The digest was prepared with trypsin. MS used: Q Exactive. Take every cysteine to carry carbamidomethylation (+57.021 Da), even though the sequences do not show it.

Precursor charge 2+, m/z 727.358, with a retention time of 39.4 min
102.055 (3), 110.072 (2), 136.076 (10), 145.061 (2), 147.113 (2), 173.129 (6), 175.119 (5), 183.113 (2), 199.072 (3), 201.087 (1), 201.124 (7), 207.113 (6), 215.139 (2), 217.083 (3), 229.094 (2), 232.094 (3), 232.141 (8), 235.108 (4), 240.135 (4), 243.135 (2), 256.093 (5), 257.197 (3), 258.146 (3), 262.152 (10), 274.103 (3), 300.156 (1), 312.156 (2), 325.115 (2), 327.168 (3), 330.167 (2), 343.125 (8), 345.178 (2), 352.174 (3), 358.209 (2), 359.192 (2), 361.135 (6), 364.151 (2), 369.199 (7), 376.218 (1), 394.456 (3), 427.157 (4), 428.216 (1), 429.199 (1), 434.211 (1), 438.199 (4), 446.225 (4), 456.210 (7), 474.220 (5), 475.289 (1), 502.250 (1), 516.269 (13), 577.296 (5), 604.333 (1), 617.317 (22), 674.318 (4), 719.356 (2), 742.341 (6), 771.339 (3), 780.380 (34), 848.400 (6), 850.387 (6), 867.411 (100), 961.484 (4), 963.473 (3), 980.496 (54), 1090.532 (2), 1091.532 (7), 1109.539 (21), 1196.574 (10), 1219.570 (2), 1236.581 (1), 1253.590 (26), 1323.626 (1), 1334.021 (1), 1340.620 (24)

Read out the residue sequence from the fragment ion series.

The precursor's neutral mass is 1452.701 Da, given m/z 727.358 and charge 2+.

y series (read from the C-terminus; start 19.018, water plus a proton):
y1 175.119: +156.101 = R
y2 232.141: +57.022 = G
y3 369.199: +137.058 = H
y4 516.269: +147.070 = F
y5 617.317: +101.048 = T
y6 780.380: +163.063 = Y
y7 867.411: +87.031 = S
y8 980.496: +113.085 = L/I
y9 1109.539: +129.043 = E
y10 1196.574: +87.035 = S
y11 1253.590: +57.016 = G
y12 1340.620: +87.030 = S
Remainder from the last y ion to MH+: 113.09 = L/I

Series: b; read from: N-terminus; start: a proton (1.007):
b2 201.124: +200.117 = a gap that fits L/I + S, or T + V (order open)
b3 258.146: +57.022 = G
b4 345.178: +87.032 = S
b5 474.220: +129.042 = E

Answer: the peptide is LSGSELSYTFHGR, with calculated mass 1452.700 Da. Telling L from I takes more than these masses.

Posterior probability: 99%
Assigned peaks:
mz,ion
102.055,immonium E
110.072,immonium H
136.076,immonium Y
145.061,int SG
173.129,a2
175.119,y1
183.113,b2-H2O
199.072,int SE-H2O
201.124,b2
215.139,int EL-CO
217.083,int SE
232.094,int SGS
232.141,y2
240.135,b3-H2O
243.135,int EL
256.093,int GSE-H2O
258.146,b3
274.103,int GSE
312.156,int SEL-H2O
327.168,b4-H2O
330.167,int SEL
345.178,b4
352.174,y3-NH3
361.135,int SGSE
369.199,y3
434.211,y7++
446.225,a5
456.210,b5-H2O
474.220,b5
516.269,y4
617.317,y5
780.380,y6
850.387,y7-NH3
867.411,y7
963.473,y8-NH3
980.496,y8
1091.532,y9-H2O
1109.539,y9
1196.574,y10
1253.590,y11
1340.620,y12